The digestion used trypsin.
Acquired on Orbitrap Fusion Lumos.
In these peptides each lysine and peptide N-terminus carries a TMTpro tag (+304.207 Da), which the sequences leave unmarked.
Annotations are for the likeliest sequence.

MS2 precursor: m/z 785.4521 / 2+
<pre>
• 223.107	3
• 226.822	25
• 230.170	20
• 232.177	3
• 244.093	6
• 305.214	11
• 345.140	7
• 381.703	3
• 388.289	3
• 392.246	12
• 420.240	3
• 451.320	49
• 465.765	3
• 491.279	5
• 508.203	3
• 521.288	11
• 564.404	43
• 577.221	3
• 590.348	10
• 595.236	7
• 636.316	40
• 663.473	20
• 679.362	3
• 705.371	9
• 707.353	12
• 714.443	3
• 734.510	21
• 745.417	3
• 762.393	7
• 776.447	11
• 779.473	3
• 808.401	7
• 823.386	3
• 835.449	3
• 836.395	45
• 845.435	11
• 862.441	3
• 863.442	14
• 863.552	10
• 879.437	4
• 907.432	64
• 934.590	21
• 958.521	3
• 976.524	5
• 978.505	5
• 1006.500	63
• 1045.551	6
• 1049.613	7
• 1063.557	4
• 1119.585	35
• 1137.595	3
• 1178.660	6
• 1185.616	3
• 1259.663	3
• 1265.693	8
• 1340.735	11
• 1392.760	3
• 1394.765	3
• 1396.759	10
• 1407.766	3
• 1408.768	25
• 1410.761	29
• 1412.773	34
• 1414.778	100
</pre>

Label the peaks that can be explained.
451.320 y1 +K
564.404 y2 +L
663.473 y3 +V
734.510 y4 +A
863.552 y5 +E
934.590 y6 +A
1049.613 y7 +D
1178.660 y8 +E
392.246 b1 +S
521.288 b2 +E
636.316 b3 +D
707.353 b4 +A
836.395 b5 +E
907.432 b6 +A
1006.500 b7 +V
1119.585 b8 +L
679.362 a4
808.401 a5
879.437 a6
978.505 a7
776.447 precursor-H2O++
305.214 cleaved tag

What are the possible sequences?
SEDAEAVLK
Reliability: 0.99

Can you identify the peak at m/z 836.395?
The ion b5 accounts for m/z 836.395: the first 5 residues (SEDAE), charge 1+.

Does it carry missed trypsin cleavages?
Count: 0.

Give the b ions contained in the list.
b1, b2, b3, b4, b5, b6, b7 and b8.